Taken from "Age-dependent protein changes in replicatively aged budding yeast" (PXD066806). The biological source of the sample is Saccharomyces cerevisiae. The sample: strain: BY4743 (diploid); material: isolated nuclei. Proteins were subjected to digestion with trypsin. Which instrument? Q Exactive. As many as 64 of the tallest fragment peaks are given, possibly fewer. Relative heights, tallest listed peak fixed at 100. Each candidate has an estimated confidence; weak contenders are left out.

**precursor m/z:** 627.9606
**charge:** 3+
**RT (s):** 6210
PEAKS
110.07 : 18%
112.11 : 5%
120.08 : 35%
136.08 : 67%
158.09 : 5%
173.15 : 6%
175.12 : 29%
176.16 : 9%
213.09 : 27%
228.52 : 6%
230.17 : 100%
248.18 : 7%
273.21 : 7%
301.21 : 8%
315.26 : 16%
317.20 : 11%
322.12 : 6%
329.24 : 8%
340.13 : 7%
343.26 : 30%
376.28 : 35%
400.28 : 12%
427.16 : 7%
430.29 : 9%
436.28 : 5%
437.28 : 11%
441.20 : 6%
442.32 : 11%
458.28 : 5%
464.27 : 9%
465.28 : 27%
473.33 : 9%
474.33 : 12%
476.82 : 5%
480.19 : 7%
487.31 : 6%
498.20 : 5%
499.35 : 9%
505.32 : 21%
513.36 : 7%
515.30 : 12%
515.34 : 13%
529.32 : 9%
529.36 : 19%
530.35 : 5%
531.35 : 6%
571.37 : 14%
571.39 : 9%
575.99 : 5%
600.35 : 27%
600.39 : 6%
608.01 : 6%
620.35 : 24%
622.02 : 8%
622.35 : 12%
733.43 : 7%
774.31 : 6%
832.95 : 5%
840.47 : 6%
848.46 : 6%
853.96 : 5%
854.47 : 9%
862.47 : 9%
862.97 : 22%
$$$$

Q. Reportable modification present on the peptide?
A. Yes, record a TMT 6/10/11-plex tag on K14.

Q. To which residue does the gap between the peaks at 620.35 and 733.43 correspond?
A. The difference is 113.08, which corresponds to leucine or isoleucine (L/I), residue mass 113.08.

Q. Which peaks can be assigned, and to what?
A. y_1 +K[+229.1629] at 376.28; y_2 +E at 505.32; y_3 +D at 620.35; y_4 +I at 733.43; y_5 +D at 848.46; b_3 +DSH at 340.13; b_4 +S at 427.16; b_5 +A at 498.20; b_7 +EF at 774.31; y_2-H2O at 487.31; b_3-H2O at 322.12; b_5-H2O at 480.19; internal-PDID at 441.20; immonium H at 110.07; immonium F at 120.08; immonium Y at 136.08; whole tag at 230.17

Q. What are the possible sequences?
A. DSHSAEFYPDIDEK[+229.1629]
Conf.: almost certain

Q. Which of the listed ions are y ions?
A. y1, y2, y3, y4 and y5.

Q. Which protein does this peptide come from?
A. CTP synthase 1 (URA7, P28274), residues 423 to 436.

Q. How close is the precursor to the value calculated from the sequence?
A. The calculated value is m/z 627.9617, and the resulting error is -1.7 ppm.

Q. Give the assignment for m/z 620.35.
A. The peak at m/z 620.35 is y_3: the last 3 residues (DEK), charge 1+.